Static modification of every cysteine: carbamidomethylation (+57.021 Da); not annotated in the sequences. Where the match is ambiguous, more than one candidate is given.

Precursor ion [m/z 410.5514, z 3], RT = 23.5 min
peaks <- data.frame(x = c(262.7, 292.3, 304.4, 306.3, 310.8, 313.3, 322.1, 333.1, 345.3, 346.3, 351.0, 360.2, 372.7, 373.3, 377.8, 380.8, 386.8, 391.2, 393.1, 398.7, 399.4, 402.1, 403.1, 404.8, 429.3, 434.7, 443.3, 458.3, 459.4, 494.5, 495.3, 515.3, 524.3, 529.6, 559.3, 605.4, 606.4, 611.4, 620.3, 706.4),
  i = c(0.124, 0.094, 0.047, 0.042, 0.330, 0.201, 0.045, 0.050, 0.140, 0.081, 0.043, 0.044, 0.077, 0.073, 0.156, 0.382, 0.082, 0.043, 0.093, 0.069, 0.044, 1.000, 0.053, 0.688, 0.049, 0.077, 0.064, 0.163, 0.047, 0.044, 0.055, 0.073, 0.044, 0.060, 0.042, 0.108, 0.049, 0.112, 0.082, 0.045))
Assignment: RDHDTFLAVR
Match confidence: 75%
Measured neutral mass: 1228.632 Da
Peak labels:
262.7: b4++
313.3: b5++
345.3: y3
377.8: b6-H2O++
386.8: b6++
391.2: b3-H2O
404.8: prec-H2O+++
443.3: b7++
458.3: y4
459.4: y4 iso1
524.3: b4
605.4: y5
606.4: y5 iso1
706.4: y6

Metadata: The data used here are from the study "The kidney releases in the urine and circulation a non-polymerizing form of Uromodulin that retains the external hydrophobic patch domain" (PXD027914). Species of origin: Homo sapiens. Recorded for this sample: method: Orbitrap Fusion Lumos, trypsin digest, CID. Protease: trypsin. For these spectra the fragmentation method was CID. MS2 resolution: low (0.5 m/z tolerance).